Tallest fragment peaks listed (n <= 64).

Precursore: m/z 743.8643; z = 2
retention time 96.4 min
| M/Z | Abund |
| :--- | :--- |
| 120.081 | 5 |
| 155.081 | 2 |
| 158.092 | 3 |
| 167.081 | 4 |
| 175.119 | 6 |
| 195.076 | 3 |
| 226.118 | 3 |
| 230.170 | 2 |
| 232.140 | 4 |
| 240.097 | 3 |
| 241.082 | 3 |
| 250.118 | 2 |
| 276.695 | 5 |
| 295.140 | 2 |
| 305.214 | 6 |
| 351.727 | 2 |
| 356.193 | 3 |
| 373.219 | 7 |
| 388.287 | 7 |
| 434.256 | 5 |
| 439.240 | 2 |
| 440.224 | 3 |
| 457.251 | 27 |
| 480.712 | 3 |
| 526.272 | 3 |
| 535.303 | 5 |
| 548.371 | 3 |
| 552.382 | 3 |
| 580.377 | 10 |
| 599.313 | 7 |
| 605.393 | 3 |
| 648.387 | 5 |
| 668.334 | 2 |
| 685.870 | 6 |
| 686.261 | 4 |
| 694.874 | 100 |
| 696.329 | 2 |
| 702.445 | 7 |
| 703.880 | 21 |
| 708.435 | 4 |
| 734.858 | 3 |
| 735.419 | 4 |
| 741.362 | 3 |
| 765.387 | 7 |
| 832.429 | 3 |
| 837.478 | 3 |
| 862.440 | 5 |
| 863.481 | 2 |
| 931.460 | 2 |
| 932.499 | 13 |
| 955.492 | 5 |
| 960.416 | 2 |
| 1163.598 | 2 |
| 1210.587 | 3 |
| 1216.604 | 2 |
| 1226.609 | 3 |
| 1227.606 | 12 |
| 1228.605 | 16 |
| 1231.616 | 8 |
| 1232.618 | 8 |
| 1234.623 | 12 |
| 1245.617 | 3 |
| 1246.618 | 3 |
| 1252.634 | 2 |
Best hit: [TMTpro]-ETLSQS[Phospho]PQGR (very high)
Modified residues: a TMTpro tag on the N-terminus and phosphorylation on S6
Chemical formula: C52[13C]7H101N16[15N]2O24P
Bonds covered: 8 of 9
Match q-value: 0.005
Protein: Poly(rC)-binding protein 1 (PCBP1, Q15365)
Position in protein: 168-177
Taxon: Homo sapiens
Measured neutral mass: 1485.714 Da
Cleavage: one end was not made by the enzyme
Peaks accounted for:
694.874 → precursor-98^2
457.251 → y4
932.499 → b6-98
305.214 → tag ion
175.119 → y1
434.256 → b1
955.492 → y9-98
648.387 → b3
535.303 → b2
232.140 → y2
735.419 → b4
226.118 → internal-PQ
440.224 → y4-17
158.092 → y1-17
734.858 → precursor-18^2
526.272 → y5-98
741.362 → y7-98
439.240 → y4-18
863.481 → b5

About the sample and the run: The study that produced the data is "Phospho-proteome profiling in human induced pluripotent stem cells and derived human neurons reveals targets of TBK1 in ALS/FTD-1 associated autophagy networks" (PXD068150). Species of origin: Homo sapiens. Conditions of this sample: method: TMTpro 18-plex, Orbitrap HCD MS2. Digested with trypsin. Fragmentation technique: HCD.